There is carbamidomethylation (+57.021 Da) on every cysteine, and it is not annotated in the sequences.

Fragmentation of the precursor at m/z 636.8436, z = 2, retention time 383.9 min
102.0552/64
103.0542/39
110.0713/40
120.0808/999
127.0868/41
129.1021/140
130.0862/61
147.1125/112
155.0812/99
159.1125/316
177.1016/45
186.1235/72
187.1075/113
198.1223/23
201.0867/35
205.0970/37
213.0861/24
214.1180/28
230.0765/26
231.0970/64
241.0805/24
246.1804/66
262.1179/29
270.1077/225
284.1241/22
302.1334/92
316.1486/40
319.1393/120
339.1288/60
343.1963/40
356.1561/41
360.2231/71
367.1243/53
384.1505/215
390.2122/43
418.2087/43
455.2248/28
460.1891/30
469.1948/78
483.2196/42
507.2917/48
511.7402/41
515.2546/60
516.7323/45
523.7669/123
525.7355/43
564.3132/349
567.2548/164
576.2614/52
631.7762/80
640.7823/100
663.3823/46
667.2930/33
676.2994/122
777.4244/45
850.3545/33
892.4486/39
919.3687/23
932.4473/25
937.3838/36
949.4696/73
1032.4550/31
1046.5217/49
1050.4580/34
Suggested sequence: none found
Observed mass: 1271.673 Da
Several fragments fit a peptide of similar m/z: SVEMHHESLTEAFPGDNVGFNVK (4+, m/z 636.80): 147.1125 -> y1, 187.1075 -> b2, 246.1804 -> y2, 316.1486 -> b3, 360.2231 -> y3, 507.2917 -> y4, 564.3132 -> y5, 663.3823 -> y6, 777.4244 -> y7, 850.3545 -> b7, 892.4486 -> y8, 937.3838 -> b8, 949.4696 -> y9, 1046.5217 -> y10

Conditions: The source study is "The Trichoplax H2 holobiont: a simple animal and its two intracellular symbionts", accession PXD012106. The sample under study is from Trichoplax sp. H2. Sample details: material: whole animals. Cleaved with trypsin. These are HCD spectra acquired on Q Exactive.